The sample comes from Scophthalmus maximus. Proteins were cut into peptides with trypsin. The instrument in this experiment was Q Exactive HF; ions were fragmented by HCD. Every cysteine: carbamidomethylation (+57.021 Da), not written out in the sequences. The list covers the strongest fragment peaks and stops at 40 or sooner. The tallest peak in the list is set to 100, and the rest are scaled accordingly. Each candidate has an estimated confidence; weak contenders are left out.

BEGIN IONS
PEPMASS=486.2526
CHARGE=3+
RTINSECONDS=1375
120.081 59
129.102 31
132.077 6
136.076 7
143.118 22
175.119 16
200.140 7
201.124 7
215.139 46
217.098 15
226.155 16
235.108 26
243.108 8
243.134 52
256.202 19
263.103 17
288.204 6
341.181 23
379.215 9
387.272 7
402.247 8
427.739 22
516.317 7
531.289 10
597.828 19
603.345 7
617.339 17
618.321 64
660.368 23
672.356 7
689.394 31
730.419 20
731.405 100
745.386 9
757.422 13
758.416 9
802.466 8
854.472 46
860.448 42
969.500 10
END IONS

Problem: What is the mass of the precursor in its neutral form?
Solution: The expression (m/z − 1.00728) × 3 evaluates to 1455.736 Da.

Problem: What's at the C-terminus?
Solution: Arginine (R)

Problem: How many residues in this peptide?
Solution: The peptide has 13 residues.

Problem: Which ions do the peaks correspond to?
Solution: 120.081 (Imm-F), 854.472 (y8), 235.108 (a2), 341.181 (internal DPK), 660.368 (y6), 427.739 (y8^2), 597.828 (y11^2), 263.103 (b2), 175.119 (y1), 757.422 (y7), 969.500 (y9), 379.215 (y7^2), 516.317 (y4), 603.345 (y5), 387.272 (y3), 288.204 (y2)

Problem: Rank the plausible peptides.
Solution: FDPKDPPGSEVIR, 0.99

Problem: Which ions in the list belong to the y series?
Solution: y1, y2, y3, y4, y5, y6, y7, y8, y9 and y11.